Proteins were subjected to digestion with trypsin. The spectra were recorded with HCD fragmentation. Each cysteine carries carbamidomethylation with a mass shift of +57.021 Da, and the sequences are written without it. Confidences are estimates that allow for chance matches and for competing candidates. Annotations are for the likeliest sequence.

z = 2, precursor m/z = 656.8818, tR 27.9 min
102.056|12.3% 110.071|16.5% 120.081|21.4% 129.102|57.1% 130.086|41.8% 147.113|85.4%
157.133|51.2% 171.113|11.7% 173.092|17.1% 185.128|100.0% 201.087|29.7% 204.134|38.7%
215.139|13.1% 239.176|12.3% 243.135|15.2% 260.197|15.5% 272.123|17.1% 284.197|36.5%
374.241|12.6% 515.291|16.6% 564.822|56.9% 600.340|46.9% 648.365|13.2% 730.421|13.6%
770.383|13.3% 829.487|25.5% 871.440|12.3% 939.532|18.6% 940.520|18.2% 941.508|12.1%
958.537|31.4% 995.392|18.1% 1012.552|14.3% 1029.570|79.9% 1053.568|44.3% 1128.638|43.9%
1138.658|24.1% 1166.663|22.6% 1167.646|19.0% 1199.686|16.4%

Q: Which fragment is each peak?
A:
  147.11 y1+
  260.20 y2+
  374.24 y3+
  730.42 y6+
  829.49 y7+
  958.54 y8+
  1029.57 y9+
  515.29 y9++
  1128.64 y10+
  564.82 y10++
  1199.69 y11+
  600.34 y11++
  185.13 b2+
  284.20 b3+
  939.53 b9+
  1053.57 b10+
  1166.66 b11+
  129.10 y1-H2O+
  130.09 y1-NH3+
  940.52 y8-H2O+
  941.51 y8-NH3+
  1012.55 y9-NH3+
  157.13 a2+
  1138.66 a11+
  648.37 parent-NH3++
  171.11 internal AV
  173.09 internal AE-CO
  201.09 internal AE
  102.06 imm(E)

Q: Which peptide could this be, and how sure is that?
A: LAVAEVRAENLK, almost certain, 99%

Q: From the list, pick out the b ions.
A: b2, b3, b9, b10 and b11.

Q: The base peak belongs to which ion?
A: Ion b2+ is the peak at m/z 185.128: the first 2 residues (LA), charge 1+.

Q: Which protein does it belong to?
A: Nucleoprotein TPR (TPR, P12270), residues 774 to 785.